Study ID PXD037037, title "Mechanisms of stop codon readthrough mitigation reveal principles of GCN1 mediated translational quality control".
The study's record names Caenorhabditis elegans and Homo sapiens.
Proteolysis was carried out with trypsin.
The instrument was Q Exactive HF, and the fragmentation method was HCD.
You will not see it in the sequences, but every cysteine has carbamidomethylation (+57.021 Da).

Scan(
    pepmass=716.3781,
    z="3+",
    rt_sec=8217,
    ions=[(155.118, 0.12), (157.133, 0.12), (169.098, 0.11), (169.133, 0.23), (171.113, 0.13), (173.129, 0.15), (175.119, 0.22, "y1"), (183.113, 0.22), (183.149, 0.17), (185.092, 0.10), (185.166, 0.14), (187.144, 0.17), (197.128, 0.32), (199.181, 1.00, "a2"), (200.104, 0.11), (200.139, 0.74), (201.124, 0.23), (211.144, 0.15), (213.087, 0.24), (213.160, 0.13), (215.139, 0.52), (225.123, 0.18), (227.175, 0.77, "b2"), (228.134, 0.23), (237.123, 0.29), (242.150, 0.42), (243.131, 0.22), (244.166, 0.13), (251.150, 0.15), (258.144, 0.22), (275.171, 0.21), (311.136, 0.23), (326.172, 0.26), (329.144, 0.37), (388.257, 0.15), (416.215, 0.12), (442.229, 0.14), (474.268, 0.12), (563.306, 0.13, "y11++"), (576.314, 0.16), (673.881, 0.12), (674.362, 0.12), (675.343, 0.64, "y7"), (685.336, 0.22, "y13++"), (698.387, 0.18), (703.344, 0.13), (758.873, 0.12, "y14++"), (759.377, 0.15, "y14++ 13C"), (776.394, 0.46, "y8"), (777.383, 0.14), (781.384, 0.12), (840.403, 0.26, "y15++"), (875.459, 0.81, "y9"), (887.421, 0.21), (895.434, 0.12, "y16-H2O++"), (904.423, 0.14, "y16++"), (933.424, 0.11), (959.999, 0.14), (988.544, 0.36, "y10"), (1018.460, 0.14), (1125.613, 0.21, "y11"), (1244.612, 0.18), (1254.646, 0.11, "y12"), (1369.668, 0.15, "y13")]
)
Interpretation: ILLQYFN(+0.98)EHIVTPATSGSR
Confidence in the match: 0.98
Runners-up: nothing close
Bonds covered: 12 of 18; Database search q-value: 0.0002; Organism: Caenorhabditis elegans; Measured neutral mass: 2146.112 Da